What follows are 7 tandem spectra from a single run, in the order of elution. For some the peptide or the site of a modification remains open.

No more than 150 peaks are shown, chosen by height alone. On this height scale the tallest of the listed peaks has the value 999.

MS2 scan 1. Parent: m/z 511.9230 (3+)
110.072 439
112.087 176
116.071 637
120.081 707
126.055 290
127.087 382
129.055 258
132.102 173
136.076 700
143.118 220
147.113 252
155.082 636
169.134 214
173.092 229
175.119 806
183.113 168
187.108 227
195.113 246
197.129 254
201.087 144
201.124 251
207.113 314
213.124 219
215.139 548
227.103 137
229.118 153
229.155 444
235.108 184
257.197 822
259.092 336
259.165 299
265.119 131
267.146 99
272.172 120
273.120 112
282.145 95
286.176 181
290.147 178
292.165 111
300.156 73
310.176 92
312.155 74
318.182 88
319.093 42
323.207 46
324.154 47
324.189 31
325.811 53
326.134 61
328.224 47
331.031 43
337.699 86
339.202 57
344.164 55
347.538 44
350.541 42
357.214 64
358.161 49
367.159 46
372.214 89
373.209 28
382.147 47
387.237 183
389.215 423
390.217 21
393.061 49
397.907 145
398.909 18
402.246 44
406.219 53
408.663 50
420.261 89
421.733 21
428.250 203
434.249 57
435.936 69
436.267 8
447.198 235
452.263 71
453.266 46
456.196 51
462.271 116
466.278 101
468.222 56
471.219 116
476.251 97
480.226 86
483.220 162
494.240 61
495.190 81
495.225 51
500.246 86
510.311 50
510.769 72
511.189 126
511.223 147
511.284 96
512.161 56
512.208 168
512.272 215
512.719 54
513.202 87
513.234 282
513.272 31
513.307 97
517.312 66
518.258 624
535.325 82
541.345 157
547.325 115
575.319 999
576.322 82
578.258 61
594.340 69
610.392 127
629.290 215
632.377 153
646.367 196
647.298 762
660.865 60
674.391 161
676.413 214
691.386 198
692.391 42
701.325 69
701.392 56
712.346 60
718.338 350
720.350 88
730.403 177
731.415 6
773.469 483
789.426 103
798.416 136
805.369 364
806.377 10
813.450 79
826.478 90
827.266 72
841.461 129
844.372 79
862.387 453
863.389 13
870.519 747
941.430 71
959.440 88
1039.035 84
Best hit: KEVAFPGSAEEVDR (almost certain)
Assigned peaks: immonium R-NH3 = 112.087, immonium F = 120.081, y1 = 175.119, y3^2+ = 195.113, y2-NH3 = 273.120, internal-EVA-H2O = 282.145, y2 = 290.147, internal-EVA = 300.156, internal-VAF = 318.182, y5^2+ = 324.154, b3-H2O = 339.202, b3 = 357.214, internal-EEV = 358.161, y3 = 389.215, y3 iso1 = 390.217, b4 = 428.250, y9-H2O^2+ = 471.219, y9^2+ = 480.226, y4-H2O = 500.246, y4 = 518.258, a5 = 547.325, b5 = 575.319, b5 iso1 = 576.322, y5-H2O = 629.290, y5 = 647.298, y6 = 718.338, b8-H2O = 798.416, y7 = 805.369, y7 iso1 = 806.377, y8-H2O = 844.372, y8 = 862.387, y8 iso1 = 863.389, y9-H2O = 941.430, y9 = 959.440

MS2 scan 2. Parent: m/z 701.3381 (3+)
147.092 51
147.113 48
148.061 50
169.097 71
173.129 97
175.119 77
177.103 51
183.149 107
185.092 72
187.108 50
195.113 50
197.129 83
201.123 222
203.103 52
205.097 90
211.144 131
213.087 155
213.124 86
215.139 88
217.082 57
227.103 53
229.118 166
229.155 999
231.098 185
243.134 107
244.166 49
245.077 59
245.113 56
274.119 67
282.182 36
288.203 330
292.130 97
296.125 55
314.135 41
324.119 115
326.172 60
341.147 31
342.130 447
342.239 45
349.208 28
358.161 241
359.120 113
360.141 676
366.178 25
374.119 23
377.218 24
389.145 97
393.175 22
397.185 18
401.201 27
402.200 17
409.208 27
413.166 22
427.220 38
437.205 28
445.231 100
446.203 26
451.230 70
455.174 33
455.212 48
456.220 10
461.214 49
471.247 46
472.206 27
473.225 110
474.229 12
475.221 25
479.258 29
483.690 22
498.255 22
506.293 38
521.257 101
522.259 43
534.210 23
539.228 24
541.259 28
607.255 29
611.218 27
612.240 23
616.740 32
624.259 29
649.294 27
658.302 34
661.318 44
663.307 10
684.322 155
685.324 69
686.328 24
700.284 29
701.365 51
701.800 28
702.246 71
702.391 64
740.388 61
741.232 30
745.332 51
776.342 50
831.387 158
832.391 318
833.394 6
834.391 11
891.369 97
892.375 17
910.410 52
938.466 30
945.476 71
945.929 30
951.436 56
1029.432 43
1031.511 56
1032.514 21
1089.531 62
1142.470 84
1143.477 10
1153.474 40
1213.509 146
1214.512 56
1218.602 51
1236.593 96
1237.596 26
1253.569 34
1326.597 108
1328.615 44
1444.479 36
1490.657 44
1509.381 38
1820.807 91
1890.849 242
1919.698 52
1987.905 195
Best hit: LPAGTTAYLANHDDEEDLR via the M+1 peak (highly likely)
Assigned peaks: y1 = 175.119, a2 = 183.149, b2 = 211.144, b3 = 282.182, y2 = 288.203, internal-EDL = 358.161, internal-DEE = 374.119, internal-TTAY = 437.205, y10^2+ = 607.255, y5 = 661.318, y18^3+ = 663.307, y12^2+ = 745.332, y6 = 776.342, y7 = 891.369, y7 iso1 = 892.375, y16^2+ = 910.410, y17^2+ = 945.929, y9 = 1142.470, y9 iso1 = 1143.477, y10 = 1213.509, y10 iso1 = 1214.512, y11 = 1326.597, y17 = 1890.849, y18 = 1987.905

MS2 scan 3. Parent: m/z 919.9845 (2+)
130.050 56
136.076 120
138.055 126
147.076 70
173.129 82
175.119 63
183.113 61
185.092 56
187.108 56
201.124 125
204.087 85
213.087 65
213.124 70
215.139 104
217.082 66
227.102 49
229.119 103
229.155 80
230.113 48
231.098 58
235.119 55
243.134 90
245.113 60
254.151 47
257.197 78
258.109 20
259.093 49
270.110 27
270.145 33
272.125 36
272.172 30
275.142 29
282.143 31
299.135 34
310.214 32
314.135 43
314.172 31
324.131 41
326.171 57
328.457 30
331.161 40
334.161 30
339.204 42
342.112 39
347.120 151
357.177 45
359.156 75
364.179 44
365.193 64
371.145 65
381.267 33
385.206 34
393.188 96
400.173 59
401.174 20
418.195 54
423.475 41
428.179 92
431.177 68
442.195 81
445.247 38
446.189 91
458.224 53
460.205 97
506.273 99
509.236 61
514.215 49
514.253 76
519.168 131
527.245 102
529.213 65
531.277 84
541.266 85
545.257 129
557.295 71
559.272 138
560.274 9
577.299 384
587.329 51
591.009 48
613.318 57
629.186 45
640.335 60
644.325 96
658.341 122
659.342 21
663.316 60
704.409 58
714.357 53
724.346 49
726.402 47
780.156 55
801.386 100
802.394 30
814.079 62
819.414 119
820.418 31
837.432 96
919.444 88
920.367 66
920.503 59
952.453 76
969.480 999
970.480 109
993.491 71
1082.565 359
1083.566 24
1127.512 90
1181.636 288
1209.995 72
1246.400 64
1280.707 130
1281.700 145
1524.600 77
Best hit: LSSGDVVVIPASHPFSIN (almost certain)
Assigned peaks: a2 = 173.129, b2-H2O = 183.113, b2 = 201.124, y2-NH3 = 229.119, b3-H2O = 270.145, internal-GDV = 272.125, internal-VIP = 310.214, internal-DVV = 314.172, internal-SSGD = 347.120, internal-SGDV = 359.156, internal-PASH = 393.188, b5-H2O = 442.195, internal-PFSI = 445.247, b5 = 460.205, a6 = 531.277, b6-H2O = 541.266, b6 = 559.272, b6 iso1 = 560.274, y5 = 577.299, b7-H2O = 640.335, b7 = 658.341, b7 iso1 = 659.342, y6 = 714.357, y7 = 801.386, y7 iso1 = 802.394, y9-NH3 = 952.453, y9 = 969.480, y9 iso1 = 970.480, y10 = 1082.565, y10 iso1 = 1083.566, y11 = 1181.636, y12 = 1280.707, y12 iso1 = 1281.700

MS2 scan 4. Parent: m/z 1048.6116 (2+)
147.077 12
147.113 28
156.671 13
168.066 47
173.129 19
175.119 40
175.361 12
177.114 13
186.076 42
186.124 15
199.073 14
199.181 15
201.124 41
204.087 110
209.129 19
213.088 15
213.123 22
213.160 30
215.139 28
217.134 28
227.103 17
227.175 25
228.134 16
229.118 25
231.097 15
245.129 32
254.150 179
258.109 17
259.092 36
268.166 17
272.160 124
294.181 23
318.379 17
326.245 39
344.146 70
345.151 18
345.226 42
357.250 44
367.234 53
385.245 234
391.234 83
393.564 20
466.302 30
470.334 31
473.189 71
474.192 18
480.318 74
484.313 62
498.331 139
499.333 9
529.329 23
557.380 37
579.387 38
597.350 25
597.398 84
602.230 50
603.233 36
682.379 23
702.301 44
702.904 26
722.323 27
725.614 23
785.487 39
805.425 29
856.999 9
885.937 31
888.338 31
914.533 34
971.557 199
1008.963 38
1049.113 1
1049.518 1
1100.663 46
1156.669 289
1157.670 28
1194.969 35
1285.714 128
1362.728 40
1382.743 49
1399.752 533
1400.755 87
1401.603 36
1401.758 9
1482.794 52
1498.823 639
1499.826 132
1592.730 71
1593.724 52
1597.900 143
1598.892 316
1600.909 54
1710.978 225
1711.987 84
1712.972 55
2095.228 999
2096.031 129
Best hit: ATVILVVNEGKGEVELVGLR via the M+1 peak (almost certain)
Assigned peaks: internal-TV-CO = 173.129, y1 = 175.119, internal-GK = 186.124, internal-IL-CO = 199.181, internal-TV = 201.124, internal-VI = 213.160, internal-IL = 227.175, internal-EV = 229.118, b3-H2O = 254.150, b3 = 272.160, internal-VIL = 326.245, y3 = 345.226, a4 = 357.250, b4-H2O = 367.234, b4 = 385.245, a5 = 470.334, b5-H2O = 480.318, b5 = 498.331, b5 iso1 = 499.333, y5 = 557.380, b6-H2O = 579.387, b6 = 597.398, y7 = 785.487, y8 = 914.533, y9 = 971.557, y11 = 1156.669, y11 iso1 = 1157.670, y12 = 1285.714, y13-NH3 = 1382.743, y13 = 1399.752, y13 iso1 = 1400.755, y13 iso2 = 1401.758, y14 = 1498.823, y14 iso1 = 1499.826, y15 = 1597.900, y15 iso1 = 1598.892, y16 = 1710.978, y16 iso1 = 1711.987, precursor = 2095.228

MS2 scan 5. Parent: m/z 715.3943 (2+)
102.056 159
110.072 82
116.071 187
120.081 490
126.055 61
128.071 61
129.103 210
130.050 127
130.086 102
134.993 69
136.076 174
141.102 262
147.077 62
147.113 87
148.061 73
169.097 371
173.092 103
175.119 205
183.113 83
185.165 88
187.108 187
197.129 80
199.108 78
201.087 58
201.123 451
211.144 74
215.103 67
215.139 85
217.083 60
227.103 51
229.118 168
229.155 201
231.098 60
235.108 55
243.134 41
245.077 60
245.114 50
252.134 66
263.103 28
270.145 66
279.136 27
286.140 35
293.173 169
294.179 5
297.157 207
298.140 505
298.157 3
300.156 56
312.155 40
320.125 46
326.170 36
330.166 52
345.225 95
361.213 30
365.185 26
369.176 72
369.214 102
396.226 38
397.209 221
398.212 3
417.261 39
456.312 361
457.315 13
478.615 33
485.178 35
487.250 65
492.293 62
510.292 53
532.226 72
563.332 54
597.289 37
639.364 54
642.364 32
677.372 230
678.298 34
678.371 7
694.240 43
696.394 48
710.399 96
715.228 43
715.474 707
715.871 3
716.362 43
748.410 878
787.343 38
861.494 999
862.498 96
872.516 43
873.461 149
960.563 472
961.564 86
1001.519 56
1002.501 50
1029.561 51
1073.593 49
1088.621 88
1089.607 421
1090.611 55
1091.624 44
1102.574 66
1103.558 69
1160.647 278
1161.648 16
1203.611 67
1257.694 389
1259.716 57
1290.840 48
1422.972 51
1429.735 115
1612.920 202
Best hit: ATPAQ(+0.98)VLANAFGLR (almost certain)
Assigned peaks: immonium F = 120.081, b2 = 173.092, y1 = 175.119, b3-H2O = 252.134, b3 = 270.145, internal-PAQ(+0.98) = 298.140, internal-AQ(+0.98)V = 300.156, y3 = 345.225, internal-PAQ(+0.98)V = 397.209, internal-PAQ(+0.98)V iso1 = 398.212, y4 = 492.293, internal-PAQ(+0.98)VL = 510.292, y5 = 563.332, y6 = 677.372, y6 iso1 = 678.371, y7 = 748.410, y8 = 861.494, y8 iso1 = 862.498, y9 = 960.563, y9 iso1 = 961.564, y10 = 1089.607, y10 iso1 = 1090.611, y10 iso2 = 1091.624, y11 = 1160.647, y11 iso1 = 1161.648, y12 = 1257.694

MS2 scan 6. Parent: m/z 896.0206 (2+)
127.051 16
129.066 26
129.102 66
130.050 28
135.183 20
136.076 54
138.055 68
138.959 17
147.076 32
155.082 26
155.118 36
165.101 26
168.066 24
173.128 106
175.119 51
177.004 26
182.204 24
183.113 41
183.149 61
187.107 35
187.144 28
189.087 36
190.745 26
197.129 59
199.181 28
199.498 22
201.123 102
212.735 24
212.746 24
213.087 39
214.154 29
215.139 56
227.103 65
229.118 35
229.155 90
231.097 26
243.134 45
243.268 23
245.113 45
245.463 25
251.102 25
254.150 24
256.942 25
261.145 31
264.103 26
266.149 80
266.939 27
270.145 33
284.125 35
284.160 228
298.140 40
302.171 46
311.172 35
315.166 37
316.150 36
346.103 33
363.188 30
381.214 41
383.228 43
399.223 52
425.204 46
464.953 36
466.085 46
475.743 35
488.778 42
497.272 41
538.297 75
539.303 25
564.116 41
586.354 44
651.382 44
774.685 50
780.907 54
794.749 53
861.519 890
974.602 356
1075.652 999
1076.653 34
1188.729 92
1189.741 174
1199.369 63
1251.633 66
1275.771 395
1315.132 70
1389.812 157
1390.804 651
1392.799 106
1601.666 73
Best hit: ISTVNSLTLPILSYLR via the M+1 peak (more likely than not); or ISTVN(+0.98)SLTLPILSYLR (less likely)
Assigned peaks for the first candidate: immonium Y = 136.076, a2 = 173.128, y1 = 175.119, b2-H2O = 183.113, internal-LT-CO = 187.144, internal-ST = 189.087, internal-LT-H2O = 197.129, b2 = 201.123, internal-LT = 215.139, internal-SY = 251.102, b3-H2O = 284.160, b3 = 302.171, internal-TVN = 315.166, b4-H2O = 383.228, b5-H2O = 497.272, y4 = 538.297, y4 iso1 = 539.303, y10-NH3^2+ = 586.354, y5 = 651.382, y7 = 861.519, y8 = 974.602, y9 = 1075.652, y9 iso1 = 1076.653, y10 = 1188.729, y10 iso1 = 1189.741, y11 = 1275.771, y12 = 1389.812, y12 iso1 = 1390.804

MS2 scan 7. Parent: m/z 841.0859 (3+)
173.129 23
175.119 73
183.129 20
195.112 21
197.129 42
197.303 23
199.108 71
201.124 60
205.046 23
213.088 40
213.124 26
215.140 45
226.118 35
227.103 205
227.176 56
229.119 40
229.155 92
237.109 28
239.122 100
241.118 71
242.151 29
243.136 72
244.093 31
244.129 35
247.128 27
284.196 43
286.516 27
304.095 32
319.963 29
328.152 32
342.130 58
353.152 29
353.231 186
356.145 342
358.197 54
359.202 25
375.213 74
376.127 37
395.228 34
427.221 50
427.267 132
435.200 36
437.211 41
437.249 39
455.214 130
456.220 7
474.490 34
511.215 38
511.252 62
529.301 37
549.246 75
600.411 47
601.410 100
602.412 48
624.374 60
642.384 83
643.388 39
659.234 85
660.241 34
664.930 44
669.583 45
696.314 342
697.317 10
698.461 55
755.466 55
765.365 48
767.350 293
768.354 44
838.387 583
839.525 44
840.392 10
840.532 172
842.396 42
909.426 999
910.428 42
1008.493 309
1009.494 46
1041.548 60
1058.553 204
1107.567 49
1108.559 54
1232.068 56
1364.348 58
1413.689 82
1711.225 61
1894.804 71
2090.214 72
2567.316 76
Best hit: LLGASSLIN(+0.98)GMPEEVVAAAFNMER via the M+1 peak (highly likely)
Assigned peaks: internal-SL-CO = 173.129, y1 = 175.119, internal-PE-CO = 199.108, internal-SL = 201.124, internal-PE = 227.103, b2 = 227.176, internal-IN(+0.98) = 229.119, internal-LGA = 242.151, b3 = 284.196, internal-N(+0.98)GM = 304.095, internal-PEE = 356.145, y3 = 435.200, y8^2+ = 455.214, b6 = 529.301, y4 = 549.246, b7-H2O = 624.374, b7 = 642.384, b7 iso1 = 643.388, y5 = 696.314, y5 iso1 = 697.317, b8 = 755.466, y22^3+ = 765.365, y6 = 767.350, y6 iso1 = 768.354, y7 = 838.387, y8 = 909.426, y8 iso1 = 910.428, y9 = 1008.493, y9 iso1 = 1009.494, b11 = 1058.553, y10 = 1107.567, b14 = 1413.689

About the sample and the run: Digestion of the proteins employed trypsin. Mass spectrometer: Q Exactive.